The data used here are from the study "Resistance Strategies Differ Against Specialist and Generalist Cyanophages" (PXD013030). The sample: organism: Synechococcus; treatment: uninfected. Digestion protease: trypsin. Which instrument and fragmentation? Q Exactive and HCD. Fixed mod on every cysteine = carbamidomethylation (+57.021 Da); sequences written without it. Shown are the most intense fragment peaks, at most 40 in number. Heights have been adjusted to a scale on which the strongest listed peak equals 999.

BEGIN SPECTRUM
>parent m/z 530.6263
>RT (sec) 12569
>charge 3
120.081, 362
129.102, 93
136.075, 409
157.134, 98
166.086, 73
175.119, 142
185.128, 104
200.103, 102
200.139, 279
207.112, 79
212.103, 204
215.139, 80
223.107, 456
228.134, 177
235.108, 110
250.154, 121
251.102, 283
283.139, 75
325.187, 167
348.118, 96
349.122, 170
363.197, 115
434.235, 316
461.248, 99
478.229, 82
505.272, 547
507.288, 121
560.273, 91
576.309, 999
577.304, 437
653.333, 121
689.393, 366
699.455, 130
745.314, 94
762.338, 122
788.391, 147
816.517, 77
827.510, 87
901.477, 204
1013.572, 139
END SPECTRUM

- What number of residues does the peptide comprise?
  A total of 15 residues.

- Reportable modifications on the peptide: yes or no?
  No modifications to list.

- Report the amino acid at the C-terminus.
  Arginine (R).

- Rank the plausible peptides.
  - SYLNVPNILAAATSR [very strong]

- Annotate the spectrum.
  175.119: y(1) +R
363.197: y(3) +TS
434.235: y(4) +A
505.272: y(5) +A
576.309: y(6) +A
689.393: y(7) +L
1013.572: y(10) +PNI
507.288: y(10)^2
251.102: b(2) +SY
478.229: b(4) +LN
788.391: b(7) +VPN
901.477: b(8) +I
560.273: b(5)-NH3
223.107: a(2)
157.134: int. LA-CO
185.128: int. LA
200.139: int. LN-CO
212.103: int. PN
228.134: int. LN
325.187: int. PNI
136.075: immonium Y

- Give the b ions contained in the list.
  b2, b4, b7 and b8.

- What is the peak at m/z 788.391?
  The ion observed at m/z 788.391 is b(7). It represents the first 7 residues (SYLNVPN), charge 1+.

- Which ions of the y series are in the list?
  y1, y3, y4, y5, y6, y7 and y10.

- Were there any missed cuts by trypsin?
  No missed sites.